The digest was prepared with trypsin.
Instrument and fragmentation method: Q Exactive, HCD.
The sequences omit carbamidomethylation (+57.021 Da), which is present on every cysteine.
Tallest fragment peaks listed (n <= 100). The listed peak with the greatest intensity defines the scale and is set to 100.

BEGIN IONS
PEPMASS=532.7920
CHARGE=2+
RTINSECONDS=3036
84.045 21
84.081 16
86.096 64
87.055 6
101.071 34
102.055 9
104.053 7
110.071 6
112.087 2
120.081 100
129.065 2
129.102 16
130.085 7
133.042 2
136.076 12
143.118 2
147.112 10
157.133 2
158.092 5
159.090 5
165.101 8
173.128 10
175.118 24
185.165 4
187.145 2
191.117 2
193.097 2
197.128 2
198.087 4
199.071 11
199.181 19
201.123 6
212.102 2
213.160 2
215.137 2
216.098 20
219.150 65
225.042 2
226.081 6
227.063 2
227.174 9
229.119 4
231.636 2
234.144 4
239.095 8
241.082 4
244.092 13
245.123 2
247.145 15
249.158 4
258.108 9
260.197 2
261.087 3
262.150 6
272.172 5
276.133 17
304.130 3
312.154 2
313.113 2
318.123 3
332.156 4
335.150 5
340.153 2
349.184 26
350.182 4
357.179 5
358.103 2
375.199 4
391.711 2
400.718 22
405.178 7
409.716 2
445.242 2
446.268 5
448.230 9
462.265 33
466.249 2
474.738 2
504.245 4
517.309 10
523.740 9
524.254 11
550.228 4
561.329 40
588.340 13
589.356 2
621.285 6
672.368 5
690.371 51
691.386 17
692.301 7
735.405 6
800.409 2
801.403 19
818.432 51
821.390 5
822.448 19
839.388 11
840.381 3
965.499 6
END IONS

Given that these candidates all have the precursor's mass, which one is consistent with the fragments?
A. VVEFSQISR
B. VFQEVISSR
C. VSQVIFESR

B fits best. Series b and y, matched ions: 3 for A, 13 for B and 3 for C.

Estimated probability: 90%
Peak annotations:
- 84.045: imm(E-H2O)
- 86.096: imm(L/I)
- 101.071: imm(Q)
- 102.055: imm(E)
- 112.087: imm(R-NH3)
- 120.081: imm(F)
- 158.092: y1-NH3
- 173.128: IS-CO internal
- 175.118: y1
- 185.165: VI-CO internal
- 201.123: IS internal
- 213.160: VI internal
- 219.150: a2
- 229.119: EV internal
- 231.636: y4^2
- 245.123: y2-NH3
- 247.145: b2
- 258.108: QE internal
- 262.150: y2
- 276.133: FQ internal
- 332.156: y3-NH3
- 349.184: y3
- 375.199: b3
- 400.718: y7-H2O^2
- 405.178: FQE internal
- 409.716: y7^2
- 445.242: y4-NH3
- 462.265: y4
- 474.738: y8-NH3^2
- 504.245: b4
- 561.329: y5
- 672.368: y6-H2O
- 690.371: y6
- 800.409: y7-H2O
- 801.403: y7-NH3
- 818.432: y7
- 965.499: y8